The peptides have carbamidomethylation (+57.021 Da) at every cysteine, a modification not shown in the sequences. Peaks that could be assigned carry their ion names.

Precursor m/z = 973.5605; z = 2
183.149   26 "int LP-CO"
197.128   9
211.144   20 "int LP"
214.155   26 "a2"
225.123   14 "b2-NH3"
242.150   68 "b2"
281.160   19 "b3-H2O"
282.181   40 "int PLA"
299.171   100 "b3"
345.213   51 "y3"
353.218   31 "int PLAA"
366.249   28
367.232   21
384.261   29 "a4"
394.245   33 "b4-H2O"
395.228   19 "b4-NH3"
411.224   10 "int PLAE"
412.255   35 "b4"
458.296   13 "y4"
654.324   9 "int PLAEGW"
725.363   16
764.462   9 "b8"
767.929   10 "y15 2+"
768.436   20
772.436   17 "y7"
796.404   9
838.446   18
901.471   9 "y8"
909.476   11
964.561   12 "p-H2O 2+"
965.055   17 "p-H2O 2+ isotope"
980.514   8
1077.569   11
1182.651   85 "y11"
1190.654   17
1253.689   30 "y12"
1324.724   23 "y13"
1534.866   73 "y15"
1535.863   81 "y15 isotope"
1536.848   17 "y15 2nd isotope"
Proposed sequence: QLGLPLAAPLAEGWALPTK
Conf.: firm
Molecular formula: C92H148N22O24
Precursor mass error: +1.4 ppm
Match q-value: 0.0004
Order not fixed by the main ion series: Q1-L2, P5-L6, P9-A11, G13-A15, P17-K19

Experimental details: Sample details: run type: standard; material: synthetic tryptic peptide pool. Spectra were recorded on Orbitrap Fusion ETD using HCD fragmentation. Origin: chemical peptide synthesis.